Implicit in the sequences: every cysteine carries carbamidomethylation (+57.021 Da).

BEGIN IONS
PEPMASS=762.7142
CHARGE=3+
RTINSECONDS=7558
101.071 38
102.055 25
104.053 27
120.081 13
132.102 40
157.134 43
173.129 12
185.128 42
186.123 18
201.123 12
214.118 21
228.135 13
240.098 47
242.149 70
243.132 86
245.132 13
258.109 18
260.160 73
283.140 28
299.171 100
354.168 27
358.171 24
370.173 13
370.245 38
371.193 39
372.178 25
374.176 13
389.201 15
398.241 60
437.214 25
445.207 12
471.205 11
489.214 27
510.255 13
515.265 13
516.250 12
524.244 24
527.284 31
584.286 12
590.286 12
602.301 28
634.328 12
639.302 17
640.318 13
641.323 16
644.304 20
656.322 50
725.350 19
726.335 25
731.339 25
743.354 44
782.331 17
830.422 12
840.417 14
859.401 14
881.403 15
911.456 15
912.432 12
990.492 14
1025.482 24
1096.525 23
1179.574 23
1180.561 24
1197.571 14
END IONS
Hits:
* ALNVEESPGQATVSGAAAMLEQL, probability 99%
Modifications: none
Elemental formula: C96H160N26O36S
Bond coverage: 14 of 22
Measured neutral mass: 2285.121 Da
Ion assignments: y1 at 132.102, y2 at 260.160, y3 at 389.201, y10 at 990.492, b2 at 185.128, b3 at 299.171, b4 at 398.241, b5 at 527.284, b6 at 656.322, b7 at 743.354, b8 at 840.417, b10 at 1025.482, b11 at 1096.525, b12 at 1197.571, y2-H2O at 242.149, y2-NH3 at 243.132, y3-H2O at 371.193, y3-NH3 at 372.178, b5-NH3 at 510.255, b6-NH3 at 639.302, b7-H2O at 725.350, b7-NH3 at 726.335, b12-H2O at 1179.574, b12-NH3 at 1180.561, a2 at 157.134, a4 at 370.245, internal-TV-CO at 173.129, internal-NV-CO at 186.123, internal-TV at 201.123, internal-NV at 214.118, internal-LN at 228.135, internal-EQ-H2O at 240.098, internal-ML at 245.132, internal-EQ at 258.109, internal-PGQ at 283.140, internal-GQAT at 358.171, internal-SPGQ at 370.173, internal-MLE at 374.176, immonium Q at 101.071, immonium E at 102.055, immonium M at 104.053

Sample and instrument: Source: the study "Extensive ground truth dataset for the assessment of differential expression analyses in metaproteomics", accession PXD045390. Proteolytic enzyme: trypsin. Fragment spectra were generated by HCD and measured on Orbitrap Exploris 480.